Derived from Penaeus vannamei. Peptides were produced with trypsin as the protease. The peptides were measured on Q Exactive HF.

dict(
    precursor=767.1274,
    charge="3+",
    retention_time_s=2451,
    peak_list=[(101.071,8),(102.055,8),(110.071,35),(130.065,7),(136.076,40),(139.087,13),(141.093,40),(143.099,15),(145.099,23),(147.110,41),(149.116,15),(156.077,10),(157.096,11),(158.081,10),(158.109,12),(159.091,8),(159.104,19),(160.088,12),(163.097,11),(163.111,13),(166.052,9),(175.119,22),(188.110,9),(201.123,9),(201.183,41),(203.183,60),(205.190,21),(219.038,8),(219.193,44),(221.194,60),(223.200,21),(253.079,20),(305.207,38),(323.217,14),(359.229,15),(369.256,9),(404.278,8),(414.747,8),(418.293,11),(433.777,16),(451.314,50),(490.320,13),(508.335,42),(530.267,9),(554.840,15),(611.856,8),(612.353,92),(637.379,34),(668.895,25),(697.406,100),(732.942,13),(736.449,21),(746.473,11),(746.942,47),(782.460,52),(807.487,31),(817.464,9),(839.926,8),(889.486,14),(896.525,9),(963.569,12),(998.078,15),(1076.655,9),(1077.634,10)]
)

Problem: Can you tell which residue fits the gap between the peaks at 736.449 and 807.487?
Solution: A difference of 71.038 is observed; it matches alanine (A), residue mass 71.037.

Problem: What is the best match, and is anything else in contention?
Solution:
- [iTRAQ8plex]-K[iTRAQ8plex]ELEDLGVAVEGK[iTRAQ8plex] (confidence 99%)

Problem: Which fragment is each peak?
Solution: b7²⁺ 697.406, b5²⁺ 612.353, b9²⁺ 782.460, y1 451.314, b8²⁺ 746.942, y2 508.335, y3 637.379, y5 807.487, b6²⁺ 668.895, y4 736.449, b2²⁺ 433.777, b4²⁺ 554.840, b3²⁺ 490.320, y7 963.569, b1²⁺ 369.256, y8 1076.655, imm. E 102.055

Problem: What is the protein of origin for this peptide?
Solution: Aminopeptidase NAALADL1 (C7M84_003070, A0A423TP75), residues 168 to 180.

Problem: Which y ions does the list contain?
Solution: y1, y2, y3, y4, y5, y7 and y8.